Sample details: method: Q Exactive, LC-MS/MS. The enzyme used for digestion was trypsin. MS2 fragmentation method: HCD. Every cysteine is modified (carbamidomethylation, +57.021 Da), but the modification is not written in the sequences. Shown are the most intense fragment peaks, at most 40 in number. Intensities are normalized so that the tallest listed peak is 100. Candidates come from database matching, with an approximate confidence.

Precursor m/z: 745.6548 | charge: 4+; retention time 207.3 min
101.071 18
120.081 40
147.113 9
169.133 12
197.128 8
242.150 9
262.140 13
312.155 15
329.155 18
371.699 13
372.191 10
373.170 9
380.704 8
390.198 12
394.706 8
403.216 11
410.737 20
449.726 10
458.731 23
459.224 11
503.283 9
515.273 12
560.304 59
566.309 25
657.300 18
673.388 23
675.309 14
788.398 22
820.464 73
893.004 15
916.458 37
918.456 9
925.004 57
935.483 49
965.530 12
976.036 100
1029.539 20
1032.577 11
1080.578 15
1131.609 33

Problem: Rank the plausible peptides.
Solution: ELREM[Oxidation]IQLPGARPILDPVDFLGLQDK
P(correct): 99%
Lower-ranked matches: none close

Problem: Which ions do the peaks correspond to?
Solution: 101.071 imm(Q) | 120.081 imm(F) | 147.113 y_1 | 169.133 internal-PV-CO | 197.128 internal-PV | 242.150 internal-IQ | 262.140 y_2 | 312.155 internal-DPV | 329.155 b_5-H2O^2 | 372.191 y_3-H2O | 373.170 y_3-NH3 | 390.198 y_3 | 394.706 b_6^2 | 449.726 b_7-H2O^2 | 458.731 b_7^2 | 459.224 internal-PVDF | 503.283 y_4 | 515.273 b_8^2 | 560.304 y_5 | 566.309 y_10^2 | 657.300 b_5-H2O | 673.388 y_6 | 675.309 b_5 | 788.398 b_6 | 820.464 y_7 | 916.458 b_7 | 918.456 y_8-NH3 | 925.004 b_16^2 | 935.483 y_8 | 976.036 y_18^2 | 1029.539 b_8 | 1032.577 y_19^2 | 1080.578 b_19^2 | 1131.609 y_10

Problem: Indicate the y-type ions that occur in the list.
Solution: y1, y2, y3, y4, y5, y6, y7, y8, y10, y18 and y19.

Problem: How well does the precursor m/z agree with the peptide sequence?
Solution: The theoretical value, m/z 745.6548, yields a relative error of +0.1 ppm.

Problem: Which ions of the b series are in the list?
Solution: b5, b6, b7, b8, b16 and b19.

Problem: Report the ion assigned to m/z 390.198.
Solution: Peak at m/z 390.198, assigned y_3: the last 3 residues (QDK), charge 1+.